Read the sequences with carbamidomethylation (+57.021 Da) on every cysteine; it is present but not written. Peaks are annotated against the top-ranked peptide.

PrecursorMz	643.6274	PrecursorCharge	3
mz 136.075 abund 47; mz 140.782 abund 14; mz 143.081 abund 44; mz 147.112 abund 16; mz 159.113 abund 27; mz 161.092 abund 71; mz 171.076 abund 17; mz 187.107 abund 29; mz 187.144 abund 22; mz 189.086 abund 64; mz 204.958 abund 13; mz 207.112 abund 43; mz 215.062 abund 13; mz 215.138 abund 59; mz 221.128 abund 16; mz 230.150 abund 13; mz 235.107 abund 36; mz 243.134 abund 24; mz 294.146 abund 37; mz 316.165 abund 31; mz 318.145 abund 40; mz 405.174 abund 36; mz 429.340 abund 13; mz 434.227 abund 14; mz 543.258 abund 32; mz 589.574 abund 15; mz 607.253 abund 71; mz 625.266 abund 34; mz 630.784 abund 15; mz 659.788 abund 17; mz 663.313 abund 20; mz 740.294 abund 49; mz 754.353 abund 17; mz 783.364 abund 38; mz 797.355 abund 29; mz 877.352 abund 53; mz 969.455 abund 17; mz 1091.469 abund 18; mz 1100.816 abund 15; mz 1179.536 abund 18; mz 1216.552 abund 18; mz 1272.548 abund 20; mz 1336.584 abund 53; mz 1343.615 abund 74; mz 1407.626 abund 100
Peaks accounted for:
ion	m/z
y1 +K	147.11
y2 +M[Oxidation]	294.15
y4 +W[Oxidation]E	625.27
y5 +D	740.29
y6 +H	877.35
y8 +TL	1091.47
y11 +GTS	1336.58
y12 +A	1407.63
y14++ +SV	797.36
b2 +ST	189.09
y2-CH4SO	230.15
y4-H2O	607.25
y11-H2O++	659.79
y12-CH4SO	1343.62
b2-H2O	171.08
b3-H2O	318.15
b4-H2O	405.17
a2	161.09
int(SV-CO)	159.11
int(SV)	187.11
int(TL-CO)	187.14
int(FS-CO)	207.11
int(TL)	215.14
int(FS)	235.11
Candidates, best first:
* STFSVAGTSTLHDW[Oxidation]EM[Oxidation]K [65%]
* anything else [35%]
Observed mass: 1927.860 Da

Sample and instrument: The analysed material came from Flavobacterium johnsoniae. Recorded for this sample: strain: CJ1827 (streptomycin-resistant derivative of ATCC 17061); material: cell lysate; medium: Casitone Yeast Extract (CYE); extract: anti-GFP co-immunoprecipitation after DSSO cross-linking. The protein sample was treated with trypsin for digestion. The peptides were measured on Q Exactive Plus. Processing: isotope clusters collapsed and converted to charge 1; other peaks left as measured.